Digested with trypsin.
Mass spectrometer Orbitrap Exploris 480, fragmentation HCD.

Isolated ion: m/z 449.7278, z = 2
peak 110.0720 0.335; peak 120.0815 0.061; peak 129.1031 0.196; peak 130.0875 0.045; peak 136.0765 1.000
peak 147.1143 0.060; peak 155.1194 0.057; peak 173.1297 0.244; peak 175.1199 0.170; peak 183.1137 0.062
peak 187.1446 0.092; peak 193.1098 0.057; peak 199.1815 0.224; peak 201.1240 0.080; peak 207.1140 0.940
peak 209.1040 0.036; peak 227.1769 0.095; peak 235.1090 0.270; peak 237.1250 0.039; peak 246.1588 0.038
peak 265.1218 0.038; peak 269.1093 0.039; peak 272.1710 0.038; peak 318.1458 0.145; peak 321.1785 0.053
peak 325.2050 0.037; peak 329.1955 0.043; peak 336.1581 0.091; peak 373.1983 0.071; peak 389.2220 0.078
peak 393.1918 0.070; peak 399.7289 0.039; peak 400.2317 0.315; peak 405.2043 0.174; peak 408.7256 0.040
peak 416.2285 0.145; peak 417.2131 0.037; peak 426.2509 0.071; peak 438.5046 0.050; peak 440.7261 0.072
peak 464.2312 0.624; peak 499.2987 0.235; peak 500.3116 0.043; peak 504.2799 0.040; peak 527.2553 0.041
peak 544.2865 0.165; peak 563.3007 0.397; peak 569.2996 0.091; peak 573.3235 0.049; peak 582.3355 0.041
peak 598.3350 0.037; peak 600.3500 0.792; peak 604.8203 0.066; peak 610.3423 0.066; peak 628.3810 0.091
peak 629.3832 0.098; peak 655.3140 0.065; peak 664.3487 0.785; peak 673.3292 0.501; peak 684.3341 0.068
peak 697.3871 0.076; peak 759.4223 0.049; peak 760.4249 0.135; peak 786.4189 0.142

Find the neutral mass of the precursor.
897.441 Da, the result of (m/z minus 1.00728) times 2.

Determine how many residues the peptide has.
Length: 8 residues.

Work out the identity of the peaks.
136.0765 [Y immonium], 173.1297 [internal-TV-CO], 175.1199 [y1], 183.1137 [internal-TV-H2O], 201.1240 [internal-TV], 207.1140 [a2], 235.1090 [b2], 237.1250 [internal-YT-CO], 246.1588 [y2], 265.1218 [internal-YT], 318.1458 [b3-H2O], 329.1955 [y3-CH4SO], 336.1581 [b3], 393.1918 [y3], 400.2317 [y4-CH4SO], 405.2043 [y7-H2O²⁺], 417.2131 [b4-H2O], 440.7261 [parent-H2O²⁺], 464.2312 [y4], 499.2987 [y5-CH4SO], 563.3007 [y5], 600.3500 [y6-CH4SO], 664.3487 [y6]

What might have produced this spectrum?
  AYTVAM[Oxidation]AR (0.99)

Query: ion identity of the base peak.
Assignment for m/z 136.0765: Y immonium, i.e. the immonium ion of tyrosine.

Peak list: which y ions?
y1, y2, y3, y4, y5 and y6.

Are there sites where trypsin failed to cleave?
Zero missed sites.